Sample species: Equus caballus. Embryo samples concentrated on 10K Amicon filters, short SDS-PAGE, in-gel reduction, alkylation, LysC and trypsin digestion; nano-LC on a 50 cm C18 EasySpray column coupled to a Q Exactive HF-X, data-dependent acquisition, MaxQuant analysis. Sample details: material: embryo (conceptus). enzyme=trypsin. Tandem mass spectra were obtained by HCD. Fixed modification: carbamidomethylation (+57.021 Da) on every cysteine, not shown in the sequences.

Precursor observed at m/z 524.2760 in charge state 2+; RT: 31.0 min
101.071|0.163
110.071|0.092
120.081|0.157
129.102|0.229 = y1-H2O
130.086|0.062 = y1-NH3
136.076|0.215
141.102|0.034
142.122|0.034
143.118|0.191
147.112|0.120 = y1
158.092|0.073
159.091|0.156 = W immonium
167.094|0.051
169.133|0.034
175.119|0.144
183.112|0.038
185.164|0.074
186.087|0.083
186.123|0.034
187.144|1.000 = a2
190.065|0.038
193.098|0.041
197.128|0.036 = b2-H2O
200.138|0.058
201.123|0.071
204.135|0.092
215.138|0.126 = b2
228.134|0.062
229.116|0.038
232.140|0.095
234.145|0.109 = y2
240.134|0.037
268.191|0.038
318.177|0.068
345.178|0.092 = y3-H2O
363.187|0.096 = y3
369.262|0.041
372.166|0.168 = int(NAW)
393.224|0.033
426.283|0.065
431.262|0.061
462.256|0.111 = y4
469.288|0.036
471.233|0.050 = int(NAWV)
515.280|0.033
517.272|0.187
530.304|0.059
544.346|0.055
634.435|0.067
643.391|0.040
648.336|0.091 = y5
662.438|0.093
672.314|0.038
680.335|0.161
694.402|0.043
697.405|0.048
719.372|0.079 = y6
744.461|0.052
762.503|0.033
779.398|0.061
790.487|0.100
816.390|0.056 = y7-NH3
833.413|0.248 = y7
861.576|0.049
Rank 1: TINAWVESK (99%)
PTMs: none | Precursor mass error: -2.1 ppm | Backbone bonds with an ion: 7 of 8 | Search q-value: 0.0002 | Protein: Serpin B7 (SERPINB11, F6YAV2) | Position in protein: 189-197 | Precursor neutral mass: 1046.537 Da | Order not shown by the fragments: T1-I2